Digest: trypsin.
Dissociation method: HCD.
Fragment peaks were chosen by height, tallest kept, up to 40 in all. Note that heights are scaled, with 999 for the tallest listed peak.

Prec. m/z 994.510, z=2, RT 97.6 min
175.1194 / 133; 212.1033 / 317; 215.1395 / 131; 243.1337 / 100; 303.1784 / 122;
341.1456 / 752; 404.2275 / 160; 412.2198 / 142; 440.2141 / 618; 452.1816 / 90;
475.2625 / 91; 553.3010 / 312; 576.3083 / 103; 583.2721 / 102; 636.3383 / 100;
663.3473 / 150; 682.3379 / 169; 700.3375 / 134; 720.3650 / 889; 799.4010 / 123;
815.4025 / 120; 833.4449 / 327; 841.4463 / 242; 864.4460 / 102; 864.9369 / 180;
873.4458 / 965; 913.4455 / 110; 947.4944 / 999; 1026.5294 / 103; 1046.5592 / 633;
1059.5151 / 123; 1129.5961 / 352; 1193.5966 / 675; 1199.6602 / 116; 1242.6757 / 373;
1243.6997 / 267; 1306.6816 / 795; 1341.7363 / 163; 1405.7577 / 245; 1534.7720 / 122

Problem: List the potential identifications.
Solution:
  LEPNEVLM[Oxidation]VNIGSTATGAR [99%]

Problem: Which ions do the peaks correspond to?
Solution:
y1: 175.1194
y3: 303.1784
y4: 404.2275
y5: 475.2625
y6: 576.3083
y7: 663.3473
y8: 720.3650
y9: 833.4449
y10: 947.4944
y11: 1046.5592
y12: 1193.5966
y13: 1306.6816
y14: 1405.7577
y15: 1534.7720
y17(2+): 873.4458
b2: 243.1337
b5: 583.2721
b6: 682.3379
y12-CH4SO: 1129.5961
y13-CH4SO: 1242.6757
y17-CH4SO(2+): 841.4463
y17-H2O(2+): 864.4460
y17-NH3(2+): 864.9369
a2: 215.1395
int PN: 212.1033
int EPN: 341.1456
int PNEV: 440.2141
int PNEVL: 553.3010
int PNEVLM[Oxidation]: 700.3375

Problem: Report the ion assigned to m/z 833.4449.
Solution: m/z 833.4449: y9, the last 9 residues (IGSTATGAR), charge 1+.

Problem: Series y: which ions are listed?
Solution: y1, y3, y4, y5, y6, y7, y8, y9, y10, y11, y12, y13, y14, y15 and y17.